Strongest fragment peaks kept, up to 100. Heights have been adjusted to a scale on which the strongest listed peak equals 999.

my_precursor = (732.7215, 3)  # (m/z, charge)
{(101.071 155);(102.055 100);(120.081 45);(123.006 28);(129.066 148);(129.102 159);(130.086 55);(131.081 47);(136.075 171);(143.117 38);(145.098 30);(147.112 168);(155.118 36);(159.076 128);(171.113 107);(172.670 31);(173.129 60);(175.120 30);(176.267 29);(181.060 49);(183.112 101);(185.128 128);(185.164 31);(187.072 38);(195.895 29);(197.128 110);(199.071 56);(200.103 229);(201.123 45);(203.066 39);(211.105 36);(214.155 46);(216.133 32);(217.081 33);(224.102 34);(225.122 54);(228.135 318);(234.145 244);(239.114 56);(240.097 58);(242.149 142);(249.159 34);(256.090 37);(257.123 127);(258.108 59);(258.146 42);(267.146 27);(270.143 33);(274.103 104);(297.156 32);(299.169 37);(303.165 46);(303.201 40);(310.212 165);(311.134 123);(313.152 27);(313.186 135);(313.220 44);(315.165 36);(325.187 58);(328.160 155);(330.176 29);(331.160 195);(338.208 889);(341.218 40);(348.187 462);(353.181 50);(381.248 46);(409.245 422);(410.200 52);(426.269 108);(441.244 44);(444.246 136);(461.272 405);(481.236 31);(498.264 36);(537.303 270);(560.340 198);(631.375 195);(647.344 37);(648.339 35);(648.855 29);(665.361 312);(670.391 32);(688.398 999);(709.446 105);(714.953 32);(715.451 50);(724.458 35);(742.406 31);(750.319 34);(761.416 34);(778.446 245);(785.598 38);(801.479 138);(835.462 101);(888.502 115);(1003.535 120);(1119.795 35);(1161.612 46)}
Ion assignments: 147.112 y1 +K; 234.145 y2 +S; 348.187 y3 +N; 461.272 y4 +L; 560.340 y5 +V; 631.375 y6 +A; 688.398 y7 +G; 801.479 y8 +I; 1003.535 y10 +DS; 1161.612 y12 +SA; 225.122 b2 +[Gln->pyro-Glu]-QL; 338.208 b3 +L; 409.245 b4 +A; 537.303 b5 +Q; 665.361 b6 +Q; 778.446 b7 +L; 835.462 b8 +G; 129.102 y1-H2O; 130.086 y1-NH3; 216.133 y2-H2O; 330.176 y3-H2O; 331.160 y3-NH3; 444.246 y4-NH3; 670.391 y7-H2O; 647.344 b6-H2O; 648.339 b6-NH3; 761.416 b7-NH3; 197.128 a2; 310.212 a3; 381.248 a4; 129.066 int(GA); 131.081 int(SA-CO); 143.117 int(LG-CO); 159.076 int(SA); 171.113 int(LG); 173.129 int(SI-CO); 183.112 int(SI-H2O); 185.128 int(LA); 187.072 int(AD); 199.071 int(ES-H2O); 200.103 int(AQ); 201.123 int(SI); 203.066 int(DS); 214.155 int(QL-CO); 217.081 int(ES); 228.135 int(LN); 240.097 int(GAE-H2O); 242.149 int(QL); 256.090 int(SAD-H2O); 257.123 int(QQ); 258.108 int(GAE); 258.146 int(SIG); 274.103 int(SAD); 297.156 int(LNS-H2O); 299.169 int(QLG); 313.186 int(LAQ); 315.165 int(LNS); 328.160 int(AQQ); 341.218 int(IGAV); 426.269 int(LLAQ); 441.244 int(LAQQ); 101.071 imm. Q; 102.055 imm. E
Call: [Gln->pyro-Glu]-QLLAQQLGAESADSIGAVLNSK
Posterior probability: 0.99
Other candidates: nothing close
Precursor error: -0.3 ppm; Cleavages seen: 17 of 21; Protein match: N(6)-adenosine-methyltransferase non-catalytic subunit METTL14 (METTL14, Q9HCE5); Species: Homo sapiens; Observed mass: 2195.143 Da

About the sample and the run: The origin of the sample is Homo sapiens. Experimental condition: strain: SW480; material: cells; health: colon carcinoma; treatment: KP1339; extract: cytoplasmic fraction; method: Q Exactive shotgun proteomics. Digestion was done with trypsin. Fragmentation by HCD.